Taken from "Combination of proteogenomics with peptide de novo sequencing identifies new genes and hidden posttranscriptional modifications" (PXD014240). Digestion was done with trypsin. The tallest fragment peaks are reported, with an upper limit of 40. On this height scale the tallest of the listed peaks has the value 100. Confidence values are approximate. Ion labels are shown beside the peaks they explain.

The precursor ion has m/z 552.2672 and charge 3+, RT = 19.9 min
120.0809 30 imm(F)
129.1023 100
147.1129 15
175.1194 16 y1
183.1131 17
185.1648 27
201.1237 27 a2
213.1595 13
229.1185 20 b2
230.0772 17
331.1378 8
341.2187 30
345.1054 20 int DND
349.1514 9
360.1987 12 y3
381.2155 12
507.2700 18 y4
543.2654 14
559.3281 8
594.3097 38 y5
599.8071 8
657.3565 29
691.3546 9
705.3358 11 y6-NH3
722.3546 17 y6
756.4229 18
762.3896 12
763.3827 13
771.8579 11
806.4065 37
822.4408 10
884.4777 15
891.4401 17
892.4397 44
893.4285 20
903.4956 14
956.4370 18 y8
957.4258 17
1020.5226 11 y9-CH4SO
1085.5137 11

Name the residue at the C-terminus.
Arginine, written R.

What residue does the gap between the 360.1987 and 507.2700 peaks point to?
With a residue mass of 147.0684, phenylalanine (F) matches the gap of 147.0713.

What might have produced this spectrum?
LDNDIKSM[+15.9949]QSFANR
Certainty: 99%
Next best: none in contention
Apparently also in the isolation window: NSFVSTQPPK, 2+, precursor 552.79. Ions: y1 147.1129, y3 341.2187, b3 349.1514, y6 657.3565, y7 756.4229, y8 903.4956